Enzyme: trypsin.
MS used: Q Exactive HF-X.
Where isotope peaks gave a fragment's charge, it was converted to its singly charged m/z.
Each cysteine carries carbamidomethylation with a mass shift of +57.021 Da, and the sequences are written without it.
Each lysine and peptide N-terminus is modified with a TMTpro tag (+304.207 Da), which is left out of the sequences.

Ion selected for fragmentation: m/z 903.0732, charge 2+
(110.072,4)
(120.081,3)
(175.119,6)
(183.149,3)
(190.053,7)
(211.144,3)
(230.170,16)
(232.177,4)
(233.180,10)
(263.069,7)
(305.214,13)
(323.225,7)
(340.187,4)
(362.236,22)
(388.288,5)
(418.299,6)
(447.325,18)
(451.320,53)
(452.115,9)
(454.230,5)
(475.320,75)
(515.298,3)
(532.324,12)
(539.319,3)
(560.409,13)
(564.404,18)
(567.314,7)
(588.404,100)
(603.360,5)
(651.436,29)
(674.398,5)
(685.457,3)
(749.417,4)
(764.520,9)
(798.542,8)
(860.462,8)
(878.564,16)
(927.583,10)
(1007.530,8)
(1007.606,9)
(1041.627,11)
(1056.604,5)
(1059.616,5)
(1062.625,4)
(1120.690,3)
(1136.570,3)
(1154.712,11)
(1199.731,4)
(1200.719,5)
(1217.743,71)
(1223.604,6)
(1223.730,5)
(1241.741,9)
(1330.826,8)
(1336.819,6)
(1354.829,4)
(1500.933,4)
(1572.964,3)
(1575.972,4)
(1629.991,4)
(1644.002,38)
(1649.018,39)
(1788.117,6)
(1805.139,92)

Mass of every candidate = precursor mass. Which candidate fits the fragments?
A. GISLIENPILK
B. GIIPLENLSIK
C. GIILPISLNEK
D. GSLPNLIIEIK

The answer is GIIPLENLSIK, option B. Matched b and y ions per candidate: 7 for A, 19 for B, 9 for C and 5 for D.

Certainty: near certain
Fragment ions:
588.404 b_3
1805.139 precursor
475.320 b_2
1217.743 y_8
451.320 y_1
651.436 y_3
362.236 b_1
447.325 a_2
564.404 y_2
878.564 y_5
305.214 intact tag
560.409 a_3
1154.712 b_8
1041.627 b_7
927.583 b_6
764.520 y_4
1241.741 b_9
1007.606 y_6
1330.826 y_9
798.542 b_5
567.314 PLENL internal
1336.819 b_10-H2O
454.230 PLEN internal
1200.719 y_8-NH3
1223.730 b_9-H2O
340.187 PLE internal
1354.829 b_10
1199.731 y_8-H2O
1120.690 y_7
685.457 b_4
183.149 IP-CO internal
211.144 IP internal